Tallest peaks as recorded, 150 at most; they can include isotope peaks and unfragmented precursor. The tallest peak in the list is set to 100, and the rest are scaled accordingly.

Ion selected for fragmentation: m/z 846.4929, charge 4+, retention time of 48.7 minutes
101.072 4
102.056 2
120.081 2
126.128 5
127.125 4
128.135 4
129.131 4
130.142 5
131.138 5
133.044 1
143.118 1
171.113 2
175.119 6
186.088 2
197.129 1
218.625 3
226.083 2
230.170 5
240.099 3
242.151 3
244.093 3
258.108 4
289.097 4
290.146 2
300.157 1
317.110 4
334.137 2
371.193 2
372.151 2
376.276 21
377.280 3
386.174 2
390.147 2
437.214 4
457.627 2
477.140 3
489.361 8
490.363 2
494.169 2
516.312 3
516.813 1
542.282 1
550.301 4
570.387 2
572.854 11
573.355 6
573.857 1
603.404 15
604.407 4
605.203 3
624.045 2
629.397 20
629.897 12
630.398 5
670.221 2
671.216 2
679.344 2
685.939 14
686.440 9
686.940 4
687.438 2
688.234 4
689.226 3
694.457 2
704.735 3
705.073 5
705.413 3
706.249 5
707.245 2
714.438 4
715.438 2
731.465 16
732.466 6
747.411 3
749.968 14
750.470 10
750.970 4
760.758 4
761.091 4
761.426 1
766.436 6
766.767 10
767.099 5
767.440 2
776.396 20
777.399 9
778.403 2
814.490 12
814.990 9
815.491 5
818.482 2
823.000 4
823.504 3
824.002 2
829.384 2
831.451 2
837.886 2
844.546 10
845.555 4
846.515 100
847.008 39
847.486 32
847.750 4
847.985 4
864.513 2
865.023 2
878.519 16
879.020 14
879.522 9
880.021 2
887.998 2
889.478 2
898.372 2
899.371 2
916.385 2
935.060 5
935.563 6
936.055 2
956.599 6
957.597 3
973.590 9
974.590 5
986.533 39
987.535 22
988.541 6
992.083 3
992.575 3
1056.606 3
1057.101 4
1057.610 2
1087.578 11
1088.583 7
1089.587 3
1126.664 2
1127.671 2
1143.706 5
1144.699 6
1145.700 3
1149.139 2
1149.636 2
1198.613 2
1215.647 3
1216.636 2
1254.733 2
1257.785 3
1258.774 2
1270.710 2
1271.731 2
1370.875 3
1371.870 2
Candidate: (+229.16)-K(+229.16)SEEVLLLQEQINEQGLEIQNLK(+229.16)
Chance of being right: 99%
Modifications: a TMT 6/10/11-plex tag on the N-terminus, a TMT 6/10/11-plex tag on K1 and a TMT 6/10/11-plex tag on K23; Molecular formula: C141[13C]12H259N34[15N]3O47; Calculated mass: 3381.9328 Da; Error: +2.9 ppm; Explained intensity: 47%; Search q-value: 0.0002; Neutral mass: 3381.942 Da; Stretches of unproven order: K1-V5
Identified fragments: imm. Q 101.072, imm. E 102.056, reporter 126.128, reporter 127.125, reporter 128.135, reporter 129.131, reporter 130.142, reporter 131.138, internal GL-CO 143.118, internal GL 171.113, internal QG 186.088, internal NE-H2O 226.083, whole tag 230.170, internal QE-H2O 240.099, internal LQ 242.151, internal NE 244.093, internal QE 258.108, internal GLE 300.157, internal LQE 371.193, internal NEQ 372.151, y1 376.276, y1 M+1 377.280, y2 489.361, y2 M+1 490.363, b5^2 516.312, b5^2 M+1 516.813, b6^2 572.854, b6^2 M+1 573.355, b6^2 M+2 573.857, y3 603.404, y3 M+1 604.407, b7^2 629.397, b7^2 M+1 629.897, b7^2 M+2 630.398, b8^2 685.939, b8^2 M+1 686.440, b8^2 M+2 686.940, b8^2 M+3 687.438, y4-NH3 714.438, y4-NH3 M+1 715.438, y4 731.465, y4 M+1 732.466, b9^2 749.968, b9^2 M+1 750.470, b9^2 M+2 750.970, b10^2 814.490, b10^2 M+1 814.990, b10^2 M+2 815.491, y5 844.546, y5 M+1 845.555, b11^2 878.519, b11^2 M+1 879.020, b11^2 M+2 879.522, b11^2 M+3 880.021, b12^2 935.060, b12^2 M+1 935.563, y6 973.590, y6 M+1 974.590, b13^2 992.083, b13^2 M+1 992.575, b14^2 1056.606, b14^2 M+1 1057.101, b14^2 M+2 1057.610, y8-NH3 1126.664, b6-NH3 1127.671, y8 1143.706, b6 1144.699, b6 M+1 1145.700, b16^2 1149.139, b16^2 M+1 1149.636, y9-NH3 1254.733, b7 1257.785, b8 1370.875, b8 M+1 1371.870

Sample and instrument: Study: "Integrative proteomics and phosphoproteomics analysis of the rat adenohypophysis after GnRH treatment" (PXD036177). Sample: Rattus norvegicus. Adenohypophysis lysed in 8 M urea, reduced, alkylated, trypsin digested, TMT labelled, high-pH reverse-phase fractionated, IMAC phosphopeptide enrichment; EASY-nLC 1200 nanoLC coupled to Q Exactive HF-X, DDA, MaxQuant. Sample conditions: material: adenohypophysis; multiplexed conditions: negative control and GnRH (gonadorelin) treated. Cleavage enzyme: trypsin. Dissociation method: HCD.